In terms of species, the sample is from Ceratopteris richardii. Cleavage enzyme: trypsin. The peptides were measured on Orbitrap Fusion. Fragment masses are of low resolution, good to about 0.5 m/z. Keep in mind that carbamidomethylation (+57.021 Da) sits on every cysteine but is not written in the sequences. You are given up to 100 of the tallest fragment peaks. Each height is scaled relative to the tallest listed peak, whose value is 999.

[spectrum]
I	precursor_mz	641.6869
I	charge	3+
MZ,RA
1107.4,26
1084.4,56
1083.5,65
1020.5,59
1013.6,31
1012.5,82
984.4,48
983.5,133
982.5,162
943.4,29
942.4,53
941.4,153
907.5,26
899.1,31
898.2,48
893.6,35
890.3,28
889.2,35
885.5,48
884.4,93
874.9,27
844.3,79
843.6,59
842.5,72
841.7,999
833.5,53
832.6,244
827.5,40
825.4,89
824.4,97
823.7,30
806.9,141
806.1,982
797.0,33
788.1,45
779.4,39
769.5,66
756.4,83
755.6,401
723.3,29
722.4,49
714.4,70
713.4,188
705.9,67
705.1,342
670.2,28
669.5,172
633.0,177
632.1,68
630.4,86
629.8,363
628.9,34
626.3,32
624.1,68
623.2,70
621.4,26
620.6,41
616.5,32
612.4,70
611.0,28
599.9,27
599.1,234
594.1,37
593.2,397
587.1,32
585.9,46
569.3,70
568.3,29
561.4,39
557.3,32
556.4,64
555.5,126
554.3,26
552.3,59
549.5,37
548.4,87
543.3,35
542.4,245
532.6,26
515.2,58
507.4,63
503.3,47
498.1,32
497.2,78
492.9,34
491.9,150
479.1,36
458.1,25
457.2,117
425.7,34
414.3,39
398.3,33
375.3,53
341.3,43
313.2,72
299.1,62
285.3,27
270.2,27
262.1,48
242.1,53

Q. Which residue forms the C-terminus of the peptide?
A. It is arginine (R).

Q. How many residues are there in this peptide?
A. 18 residues in total.

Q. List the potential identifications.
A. GAIATTANPLYKPAEIHR (secure, 99%)

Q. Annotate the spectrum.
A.
554.3 → y4
722.4 → y6
669.5 → y11 2+
705.1 → y12 2+
755.6 → y13 2+
806.1 → y14 2+
841.7 → y15 2+
599.1 → y16 3+
242.1 → b3
414.3 → b5
593.2 → y16-H2O 3+ or b12-NH3 2+
832.6 → y15-H2O 2+ or y7-H2O
723.3 → y6 13C

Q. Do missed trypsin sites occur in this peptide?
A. Count: 0.

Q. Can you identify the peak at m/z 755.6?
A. The m/z 755.6 peak is y13 2+, meaning the last 13 residues (TANPLYKPAEIHR), charge 2+.

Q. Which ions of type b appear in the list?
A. b3 and b5.

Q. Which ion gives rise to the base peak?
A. Peak at m/z 841.7, assigned y15 2+: the last 15 residues (ATTANPLYKPAEIHR), charge 2+.